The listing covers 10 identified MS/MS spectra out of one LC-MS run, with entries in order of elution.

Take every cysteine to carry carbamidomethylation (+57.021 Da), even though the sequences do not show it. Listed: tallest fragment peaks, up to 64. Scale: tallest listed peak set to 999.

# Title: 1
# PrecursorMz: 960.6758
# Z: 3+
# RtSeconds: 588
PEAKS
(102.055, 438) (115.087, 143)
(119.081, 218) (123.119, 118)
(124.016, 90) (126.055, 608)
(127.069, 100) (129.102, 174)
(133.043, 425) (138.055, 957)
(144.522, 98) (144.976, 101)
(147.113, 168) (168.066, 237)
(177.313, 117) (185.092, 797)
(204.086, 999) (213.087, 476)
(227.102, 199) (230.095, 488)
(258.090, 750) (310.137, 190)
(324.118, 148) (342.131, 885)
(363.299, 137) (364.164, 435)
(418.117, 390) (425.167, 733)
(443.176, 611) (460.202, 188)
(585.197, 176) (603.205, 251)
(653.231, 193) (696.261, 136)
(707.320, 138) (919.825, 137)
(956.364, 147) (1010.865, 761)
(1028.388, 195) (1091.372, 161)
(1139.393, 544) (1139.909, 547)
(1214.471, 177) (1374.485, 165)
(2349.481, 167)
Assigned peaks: 147.113 = y1, 364.164 = y3, 653.231 = y5, 1028.388 = y8, 1214.471 = y10, 1374.485 = y11, 1010.865 = y18++, 1139.393 = y20++, 213.087 = b2, 342.131 = b3, 443.176 = b4, 603.205 = b5, 129.102 = y1-H2O, 324.118 = b3-H2O, 425.167 = b4-H2O, 585.197 = b5-H2O, 185.092 = a2, 227.102 = int. PE, 230.095 = int. CP-CO, 258.090 = int. CP, 102.055 = immonium E, 133.043 = immonium C(cam)
Putative IDs:
  DPETCPCPSGGSCTCADSCKCEGCK [0.90]

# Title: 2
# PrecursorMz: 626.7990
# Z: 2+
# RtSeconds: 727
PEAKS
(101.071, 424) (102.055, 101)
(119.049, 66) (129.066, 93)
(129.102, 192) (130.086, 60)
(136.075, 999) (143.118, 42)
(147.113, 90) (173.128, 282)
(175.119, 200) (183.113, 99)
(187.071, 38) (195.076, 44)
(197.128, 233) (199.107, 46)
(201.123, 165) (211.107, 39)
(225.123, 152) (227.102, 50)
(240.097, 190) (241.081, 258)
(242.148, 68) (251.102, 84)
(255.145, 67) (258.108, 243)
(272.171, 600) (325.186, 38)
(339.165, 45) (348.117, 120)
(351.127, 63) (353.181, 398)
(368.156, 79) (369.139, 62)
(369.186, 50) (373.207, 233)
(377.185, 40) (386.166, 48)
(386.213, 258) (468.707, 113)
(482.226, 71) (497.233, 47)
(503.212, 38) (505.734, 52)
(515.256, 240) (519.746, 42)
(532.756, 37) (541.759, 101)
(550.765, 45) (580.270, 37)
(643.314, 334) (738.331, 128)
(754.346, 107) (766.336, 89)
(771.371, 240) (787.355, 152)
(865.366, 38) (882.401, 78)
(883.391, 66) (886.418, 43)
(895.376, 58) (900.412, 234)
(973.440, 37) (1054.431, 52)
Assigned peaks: 175.119 = y1, 272.171 = y2, 386.213 = y3, 515.256 = y4, 643.314 = y5, 771.371 = y6, 900.412 = y7, 225.123 = b2, 353.181 = b3, 482.226 = b4, 738.331 = b6, 255.145 = y2-NH3, 369.186 = y3-NH3, 754.346 = y6-NH3, 377.185 = y6-H2O++, 882.401 = y7-H2O, 883.391 = y7-NH3, 505.734 = y8-H2O++, 197.128 = a2, 325.186 = a3, 240.097 = int. QE-H2O, 242.148 = int. LQ, 258.108 = int. QE, 368.156 = int. QEQ-H2O, 386.166 = int. QEQ, 101.071 = immonium Q, 102.055 = immonium E
Putative IDs:
  [Gln->pyro-Glu]-QLQEQQENPR [0.99]

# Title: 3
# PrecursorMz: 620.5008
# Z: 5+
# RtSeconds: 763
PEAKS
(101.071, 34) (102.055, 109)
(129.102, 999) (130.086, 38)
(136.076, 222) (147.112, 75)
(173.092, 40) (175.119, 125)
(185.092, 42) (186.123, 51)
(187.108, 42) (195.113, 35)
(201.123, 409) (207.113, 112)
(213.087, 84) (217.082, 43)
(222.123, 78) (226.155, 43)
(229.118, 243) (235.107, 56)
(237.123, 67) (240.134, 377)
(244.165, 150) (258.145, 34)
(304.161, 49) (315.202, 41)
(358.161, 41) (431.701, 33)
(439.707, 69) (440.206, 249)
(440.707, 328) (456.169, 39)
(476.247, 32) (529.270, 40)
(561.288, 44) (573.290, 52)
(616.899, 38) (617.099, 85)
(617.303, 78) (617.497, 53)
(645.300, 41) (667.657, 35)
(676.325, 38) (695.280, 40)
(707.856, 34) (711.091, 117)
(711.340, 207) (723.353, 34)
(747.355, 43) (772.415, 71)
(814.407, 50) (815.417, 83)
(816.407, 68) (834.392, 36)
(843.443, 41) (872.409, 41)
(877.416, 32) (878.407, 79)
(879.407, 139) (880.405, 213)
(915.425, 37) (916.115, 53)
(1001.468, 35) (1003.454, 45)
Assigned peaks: 147.112 = y1, 244.165 = y2, 315.202 = y3, 573.290 = y5, 772.415 = y7, 843.443 = y8, 707.856 = y14++, 667.657 = y19+++, 834.392 = y24+++, 915.425 = y26+++, 258.145 = b2, 129.102 = y1-H2O, 130.086 = y1-NH3, 226.155 = y2-H2O, 240.134 = b2-H2O, 102.055 = a1, 616.899 = parent-H2O^5, 617.099 = parent-NH3^5, 101.071 = immonium Q, 617.303 = parent-NH3^5 M+1
Putative IDs:
  EKPDQDAEGKAEEKEGEKDAAAAKEEAPK [0.90]

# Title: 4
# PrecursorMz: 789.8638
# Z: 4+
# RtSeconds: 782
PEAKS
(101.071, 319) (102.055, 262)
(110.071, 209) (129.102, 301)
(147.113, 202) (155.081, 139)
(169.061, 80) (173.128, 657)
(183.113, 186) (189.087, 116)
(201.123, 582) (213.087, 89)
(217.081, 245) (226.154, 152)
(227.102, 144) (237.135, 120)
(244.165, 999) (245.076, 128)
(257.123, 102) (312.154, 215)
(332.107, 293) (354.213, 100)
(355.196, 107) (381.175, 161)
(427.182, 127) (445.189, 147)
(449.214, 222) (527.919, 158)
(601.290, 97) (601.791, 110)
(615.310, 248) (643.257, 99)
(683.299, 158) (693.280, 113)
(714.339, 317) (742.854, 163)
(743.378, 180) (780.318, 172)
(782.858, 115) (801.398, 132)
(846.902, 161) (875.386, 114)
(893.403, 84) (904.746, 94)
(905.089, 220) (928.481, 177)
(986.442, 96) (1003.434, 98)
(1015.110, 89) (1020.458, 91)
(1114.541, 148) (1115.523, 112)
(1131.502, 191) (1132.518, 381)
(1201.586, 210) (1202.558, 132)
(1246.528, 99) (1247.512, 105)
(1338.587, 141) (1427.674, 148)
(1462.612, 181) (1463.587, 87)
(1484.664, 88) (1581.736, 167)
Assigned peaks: 147.113 = y1, 244.165 = y2, 615.310 = y6, 928.481 = y9, 1114.541 = y11, 1201.586 = y12, 601.290 = y12++, 1427.674 = y14, 714.339 = y14++, 742.854 = y15++, 1581.736 = y16, 527.919 = y16+++, 1132.518 = y22++, 904.746 = y26+++, 1015.110 = y29+++, 201.123 = b2, 445.189 = b4, 893.403 = b8, 129.102 = y1-H2O, 226.154 = y2-H2O, 354.213 = y3-H2O, 355.196 = y3-NH3, 782.858 = y16-NH3++, 846.902 = y17-NH3++, 183.113 = b2-H2O, 312.154 = b3-H2O, 427.182 = b4-H2O, 875.386 = b8-H2O, 173.128 = a2, 155.081 = int. PG, 189.087 = int. SE-CO, 213.087 = int. DP, 217.081 = int. SE, 227.102 = int. PE, 237.135 = int. VH, 245.076 = int. ED, 257.123 = int. QQ, 332.107 = int. SED, 381.175 = int. PGPE, 449.214 = int. PDVH, 683.299 = int. PEAEQQ, 101.071 = immonium Q, 102.055 = immonium E, 110.071 = immonium H, 601.791 = y12++ M+1
Putative IDs:
  ISEDPDVHPEAEQQPGPESGEGQKGGEQPK [0.90]

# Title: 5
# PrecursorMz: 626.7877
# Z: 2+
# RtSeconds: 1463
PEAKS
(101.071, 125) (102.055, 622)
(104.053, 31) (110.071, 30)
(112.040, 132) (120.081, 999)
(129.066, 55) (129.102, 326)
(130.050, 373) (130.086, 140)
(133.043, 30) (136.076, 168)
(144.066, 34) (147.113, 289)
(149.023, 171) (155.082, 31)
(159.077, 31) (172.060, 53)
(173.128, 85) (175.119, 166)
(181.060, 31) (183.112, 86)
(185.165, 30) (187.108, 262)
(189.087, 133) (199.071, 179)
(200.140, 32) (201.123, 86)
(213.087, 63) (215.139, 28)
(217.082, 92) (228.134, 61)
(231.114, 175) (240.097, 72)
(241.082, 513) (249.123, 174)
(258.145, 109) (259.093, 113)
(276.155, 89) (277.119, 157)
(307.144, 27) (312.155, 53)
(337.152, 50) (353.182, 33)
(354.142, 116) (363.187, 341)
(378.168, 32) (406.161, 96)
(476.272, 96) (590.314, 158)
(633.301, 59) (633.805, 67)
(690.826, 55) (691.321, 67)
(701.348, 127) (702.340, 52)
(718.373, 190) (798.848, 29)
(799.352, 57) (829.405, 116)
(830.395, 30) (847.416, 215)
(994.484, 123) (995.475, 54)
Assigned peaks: 147.113 = y1, 276.155 = y2, 363.187 = y3, 476.272 = y4, 590.314 = y5, 718.373 = y6, 847.416 = y7, 994.484 = y8, 130.050 = b1, 259.093 = b2, 406.161 = b3, 129.102 = y1-H2O, 130.086 = y1-NH3, 258.145 = y2-H2O, 701.348 = y6-NH3, 829.405 = y7-H2O, 830.395 = y7-NH3, 241.082 = b2-H2O, 102.055 = a1, 378.168 = a3, 173.128 = int. LS-CO, 183.112 = int. LS-H2O, 189.087 = int. SE-CO, 199.071 = int. SE-H2O, 200.140 = int. NL-CO, 201.123 = int. LS, 217.082 = int. SE, 228.134 = int. NL, 249.123 = int. EF-CO, 277.119 = int. EF, 101.071 = immonium Q, 120.081 = immonium F
Putative IDs:
  [Acetyl]-SEFEQNLSEK [0.99]

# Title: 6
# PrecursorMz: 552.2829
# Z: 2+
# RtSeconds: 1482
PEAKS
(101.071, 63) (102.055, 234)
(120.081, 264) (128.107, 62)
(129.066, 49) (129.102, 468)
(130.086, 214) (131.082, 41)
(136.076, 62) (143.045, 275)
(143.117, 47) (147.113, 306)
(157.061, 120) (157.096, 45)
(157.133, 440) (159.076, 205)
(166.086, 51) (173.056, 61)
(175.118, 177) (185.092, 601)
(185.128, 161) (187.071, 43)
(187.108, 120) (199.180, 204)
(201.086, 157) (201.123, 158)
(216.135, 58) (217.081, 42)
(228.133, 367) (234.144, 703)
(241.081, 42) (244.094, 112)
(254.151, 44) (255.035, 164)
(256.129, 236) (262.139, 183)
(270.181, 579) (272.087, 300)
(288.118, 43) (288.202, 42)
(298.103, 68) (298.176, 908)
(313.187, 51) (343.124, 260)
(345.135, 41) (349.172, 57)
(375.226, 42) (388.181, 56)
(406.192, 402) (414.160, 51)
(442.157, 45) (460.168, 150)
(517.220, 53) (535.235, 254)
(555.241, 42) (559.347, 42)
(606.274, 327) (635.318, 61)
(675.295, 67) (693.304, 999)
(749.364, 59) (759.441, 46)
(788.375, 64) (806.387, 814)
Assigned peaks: 147.113 = y1, 234.144 = y2, 349.172 = y3, 406.192 = y4, 535.235 = y5, 606.274 = y6, 693.304 = y7, 806.387 = y8, 185.092 = b2, 298.176 = b3, 129.102 = y1-H2O, 130.086 = y1-NH3, 216.135 = y2-H2O, 388.181 = y4-H2O, 517.220 = y5-H2O, 675.295 = y7-H2O, 788.375 = y8-H2O, 157.096 = a2, 270.181 = a3, 131.082 = int. SA-CO, 157.133 = int. AI-CO, 159.076 = int. SA, 173.056 = int. GD, 185.128 = int. AI, 187.071 = int. EG, 201.086 = int. AE, 201.123 = int. IS, 288.118 = int. SAE, 102.055 = immonium E
Putative IDs:
  [Acetyl]-AAIISAEGDSK [0.99]

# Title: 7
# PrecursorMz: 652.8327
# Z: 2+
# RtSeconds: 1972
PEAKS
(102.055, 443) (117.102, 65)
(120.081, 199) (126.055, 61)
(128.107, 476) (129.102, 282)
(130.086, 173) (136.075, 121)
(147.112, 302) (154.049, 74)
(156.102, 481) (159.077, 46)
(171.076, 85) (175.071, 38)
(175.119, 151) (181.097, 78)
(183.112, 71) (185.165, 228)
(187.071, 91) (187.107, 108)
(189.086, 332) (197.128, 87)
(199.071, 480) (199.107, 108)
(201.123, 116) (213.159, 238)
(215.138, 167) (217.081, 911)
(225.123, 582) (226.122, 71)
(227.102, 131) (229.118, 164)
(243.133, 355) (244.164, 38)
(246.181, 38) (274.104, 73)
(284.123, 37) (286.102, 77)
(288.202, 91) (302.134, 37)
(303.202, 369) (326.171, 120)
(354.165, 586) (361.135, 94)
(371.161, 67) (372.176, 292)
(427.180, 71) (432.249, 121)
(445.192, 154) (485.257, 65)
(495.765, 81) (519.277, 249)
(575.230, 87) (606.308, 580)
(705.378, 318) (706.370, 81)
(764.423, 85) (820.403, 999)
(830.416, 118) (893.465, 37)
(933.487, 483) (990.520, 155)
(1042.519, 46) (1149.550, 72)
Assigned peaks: 147.112 = y1, 246.181 = y2, 303.202 = y3, 432.249 = y4, 519.277 = y5, 606.308 = y6, 705.378 = y7, 820.403 = y8, 933.487 = y9, 1149.550 = y11, 156.102 = b1, 243.133 = b2, 372.176 = b3, 485.257 = b4, 129.102 = y1-H2O, 130.086 = y1-NH3, 225.123 = b2-H2O, 354.165 = b3-H2O, 128.107 = a1, 215.138 = a2, 159.077 = int. EG-CO, 175.071 = int. SS, 187.071 = int. EG, 187.107 = int. VS, 189.086 = int. SE-CO, 199.071 = int. SE-H2O, 201.123 = int. ID-CO, 217.081 = int. SE, 229.118 = int. ID, 274.104 = int. SEG, 284.123 = int. DVS-H2O, 302.134 = int. DVS, 361.135 = int. SSEG, 445.192 = int. SEID, 102.055 = immonium E
Putative IDs:
  [Acetyl]-LSEIDVSSEGVK [0.99]

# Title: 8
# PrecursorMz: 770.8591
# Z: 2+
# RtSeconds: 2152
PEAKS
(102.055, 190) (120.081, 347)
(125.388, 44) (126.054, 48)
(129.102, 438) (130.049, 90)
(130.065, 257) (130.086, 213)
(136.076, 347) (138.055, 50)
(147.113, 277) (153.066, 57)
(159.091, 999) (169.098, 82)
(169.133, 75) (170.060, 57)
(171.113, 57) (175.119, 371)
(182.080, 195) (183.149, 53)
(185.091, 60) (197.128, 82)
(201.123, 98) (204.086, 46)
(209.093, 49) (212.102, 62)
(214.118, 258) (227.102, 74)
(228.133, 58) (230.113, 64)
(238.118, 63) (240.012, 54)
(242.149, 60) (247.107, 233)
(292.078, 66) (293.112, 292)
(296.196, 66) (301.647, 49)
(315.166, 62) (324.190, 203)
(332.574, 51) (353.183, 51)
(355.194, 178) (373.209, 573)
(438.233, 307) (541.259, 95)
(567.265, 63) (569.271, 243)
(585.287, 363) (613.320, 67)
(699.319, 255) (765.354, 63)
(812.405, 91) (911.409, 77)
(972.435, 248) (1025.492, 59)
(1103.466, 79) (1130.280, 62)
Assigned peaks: 147.113 = y1, 373.209 = y3, 585.287 = y5, 699.319 = y6, 812.405 = y7, 972.435 = y8, 1103.466 = y9, 324.190 = b3, 438.233 = b4, 569.271 = b5, 129.102 = y1-H2O, 130.086 = y1-NH3, 355.194 = y3-H2O, 567.265 = y5-H2O, 197.128 = a2, 296.196 = a3, 102.055 = immonium E
Putative IDs:
  [Gln->pyro-Glu]-QLVNMCINPDPEK [0.99]

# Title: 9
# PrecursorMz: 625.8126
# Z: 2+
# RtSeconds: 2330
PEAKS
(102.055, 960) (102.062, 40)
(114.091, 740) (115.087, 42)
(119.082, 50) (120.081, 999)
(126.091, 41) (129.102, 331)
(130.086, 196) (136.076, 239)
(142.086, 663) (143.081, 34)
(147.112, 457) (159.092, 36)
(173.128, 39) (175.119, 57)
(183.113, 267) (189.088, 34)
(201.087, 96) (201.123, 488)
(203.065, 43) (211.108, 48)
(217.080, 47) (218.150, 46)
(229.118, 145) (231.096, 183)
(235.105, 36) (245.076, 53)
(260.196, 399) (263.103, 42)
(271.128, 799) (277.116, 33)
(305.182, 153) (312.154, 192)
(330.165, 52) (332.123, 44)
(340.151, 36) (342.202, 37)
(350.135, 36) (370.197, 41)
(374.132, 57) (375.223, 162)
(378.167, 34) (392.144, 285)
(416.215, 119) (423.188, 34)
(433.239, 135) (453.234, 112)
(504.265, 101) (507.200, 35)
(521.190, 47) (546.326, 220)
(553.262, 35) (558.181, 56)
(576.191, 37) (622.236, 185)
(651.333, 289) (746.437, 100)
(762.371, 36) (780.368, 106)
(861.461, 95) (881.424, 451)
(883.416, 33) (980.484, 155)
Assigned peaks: 147.112 = y1, 260.196 = y2, 375.223 = y3, 504.265 = y4, 651.333 = y5, 881.424 = y7, 980.484 = y8, 142.086 = b1, 271.128 = b2, 370.197 = b3, 129.102 = y1-H2O, 130.086 = y1-NH3, 762.371 = y6-H2O, 453.234 = b4-H2O, 114.091 = a1, 342.202 = a3, 173.128 = int. VT-CO, 183.113 = int. VT-H2O, 201.123 = int. VT, 211.108 = int. EV-H2O, 217.080 = int. ED-CO, 229.118 = int. EV, 231.096 = int. TE, 245.076 = int. ED, 277.116 = int. EF, 312.154 = int. EVT-H2O, 330.165 = int. EVT, 374.132 = int. FED-H2O, 378.167 = int. TEF, 392.144 = int. FED, 521.190 = int. EFED, 102.055 = immonium E, 120.081 = immonium F
Putative IDs:
  [Acetyl]-VEVTEFEDIK [0.99]

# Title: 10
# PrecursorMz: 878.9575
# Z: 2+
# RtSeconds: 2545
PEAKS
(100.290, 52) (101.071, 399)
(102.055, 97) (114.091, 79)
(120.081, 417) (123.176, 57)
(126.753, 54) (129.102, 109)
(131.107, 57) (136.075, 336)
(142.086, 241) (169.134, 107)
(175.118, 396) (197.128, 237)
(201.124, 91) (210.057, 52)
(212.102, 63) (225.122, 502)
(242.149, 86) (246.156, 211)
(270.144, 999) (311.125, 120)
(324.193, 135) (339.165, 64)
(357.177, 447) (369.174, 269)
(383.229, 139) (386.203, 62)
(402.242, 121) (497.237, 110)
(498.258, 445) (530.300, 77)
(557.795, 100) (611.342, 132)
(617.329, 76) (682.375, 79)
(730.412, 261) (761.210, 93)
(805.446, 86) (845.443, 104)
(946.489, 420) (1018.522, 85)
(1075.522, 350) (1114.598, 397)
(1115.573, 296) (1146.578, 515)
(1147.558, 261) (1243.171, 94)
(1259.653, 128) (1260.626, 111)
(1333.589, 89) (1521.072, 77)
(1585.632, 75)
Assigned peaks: 175.118 = y1, 246.156 = y2, 402.242 = y4, 530.300 = y5, 617.329 = y6, 730.412 = y7, 845.443 = y8, 946.489 = y9, 1075.522 = y10, 1146.578 = y11, 1259.653 = y12, 142.086 = b1, 270.144 = b2, 383.229 = b3, 498.258 = b4, 611.342 = b5, 682.375 = b6, 114.091 = a1, 242.149 = a2, 201.124 = int. LS, 357.177 = int. QLD, 386.203 = int. LSQG, 101.071 = immonium Q, 102.055 = immonium E
Putative IDs:
  [Acetyl]-VQLDLAETDLSQGVAR [0.99]

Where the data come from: The sample originates from Homo sapiens. Post-mortem brain tissue from a person with dementia was separated by ultracentrifugation into soluble and aggregated (amyloidal plaque) protein fractions to profile their proteomes and protein deamidation. Tryptic peptides of each preparation were fractionated by ERLIC and each fraction analysed by LC-MS/MS. The sample: run type: fraction series; material: post-mortem brain tissue; clinical group: dementia; fraction: ERLIC fraction 14. Enzyme: trypsin. These are HCD spectra.